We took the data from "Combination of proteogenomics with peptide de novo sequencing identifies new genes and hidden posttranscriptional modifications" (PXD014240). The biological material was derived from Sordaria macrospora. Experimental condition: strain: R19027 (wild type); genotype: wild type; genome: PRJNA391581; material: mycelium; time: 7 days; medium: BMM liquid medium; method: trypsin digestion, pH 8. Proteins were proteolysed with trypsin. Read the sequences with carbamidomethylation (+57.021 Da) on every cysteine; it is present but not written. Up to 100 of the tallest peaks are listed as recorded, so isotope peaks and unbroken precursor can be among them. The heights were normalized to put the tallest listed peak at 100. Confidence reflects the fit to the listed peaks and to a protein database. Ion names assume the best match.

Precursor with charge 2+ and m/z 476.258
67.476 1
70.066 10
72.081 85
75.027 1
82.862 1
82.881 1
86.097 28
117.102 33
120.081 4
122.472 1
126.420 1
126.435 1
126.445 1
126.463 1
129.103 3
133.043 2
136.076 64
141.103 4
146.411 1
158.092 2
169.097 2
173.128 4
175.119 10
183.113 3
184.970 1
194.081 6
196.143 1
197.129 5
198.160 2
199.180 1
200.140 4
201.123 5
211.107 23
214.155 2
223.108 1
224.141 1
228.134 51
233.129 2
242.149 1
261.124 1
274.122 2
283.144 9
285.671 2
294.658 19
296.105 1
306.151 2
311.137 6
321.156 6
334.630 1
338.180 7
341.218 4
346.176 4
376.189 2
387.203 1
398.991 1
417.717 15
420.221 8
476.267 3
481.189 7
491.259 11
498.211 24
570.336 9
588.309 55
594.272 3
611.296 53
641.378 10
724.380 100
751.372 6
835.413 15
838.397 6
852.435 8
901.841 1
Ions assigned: 175.119: y1, 338.180: y2, 498.211: y3, 611.296: y4, 306.151: y4 2+, 724.380: y5, 852.435: y6, 228.134: b2, 341.218: b3, 158.092: y1-NH3, 321.156: y2-NH3, 481.189: y3-NH3, 594.272: y4-NH3, 835.413: y6-NH3, 211.107: b2-NH3, 200.140: a2, 214.155: int QI-CO, 242.149: int QI, 274.122: int LC, 387.203: int ILC, 72.081: immonium V, 86.097: immonium L/I, 133.043: immonium C(cam), 136.076: immonium Y
Proposed peptide: VQILCYR
ID confidence: 99%
PTMs: only the fixed ones
Formula: C42H70N12O11S
Share of listed intensity explained: 65%
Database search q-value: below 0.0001